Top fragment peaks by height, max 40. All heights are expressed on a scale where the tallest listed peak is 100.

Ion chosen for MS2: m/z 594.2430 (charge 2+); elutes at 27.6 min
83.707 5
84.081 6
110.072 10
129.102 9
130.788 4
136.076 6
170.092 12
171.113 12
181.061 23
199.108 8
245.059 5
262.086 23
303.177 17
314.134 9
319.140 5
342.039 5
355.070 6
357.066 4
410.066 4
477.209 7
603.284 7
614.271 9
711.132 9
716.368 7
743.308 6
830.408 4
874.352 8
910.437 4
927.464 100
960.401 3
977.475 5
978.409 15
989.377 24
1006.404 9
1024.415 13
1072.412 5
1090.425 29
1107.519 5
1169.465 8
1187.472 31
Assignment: PTDMEHTGHY
Chance of being right: 99%
Monoisotopic mass: 1186.4713 Da | Precursor error: +0.1 ppm | Bonds covered: 8 of 9 | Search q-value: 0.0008 | Protein: Protein EVI2A (EVI2A, P22794) | Residues: 2-11 | Organism: Homo sapiens
Assigned peaks: 110.072 imm(H); 136.076 imm(Y); 171.113 a2; 199.108 b2; 314.134 b3; 319.140 y2; 477.209 y4; 614.271 y5; 743.308 y6; 874.352 y7; 978.409 a9; 989.377 y8; 1006.404 b9; 1072.412 y9-H2O; 1090.425 y9; 1187.472 p

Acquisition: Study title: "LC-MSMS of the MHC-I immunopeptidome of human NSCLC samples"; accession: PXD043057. Taxonomy: Homo sapiens. Conditions of this sample: material: lung tumor tissue; clinical group: non-small cell lung carcinoma; extract: MHC class I immunoprecipitation (W6/32), eluted peptides. Data were acquired on peptides that had not been treated with a protease. Spectra from orbitrap.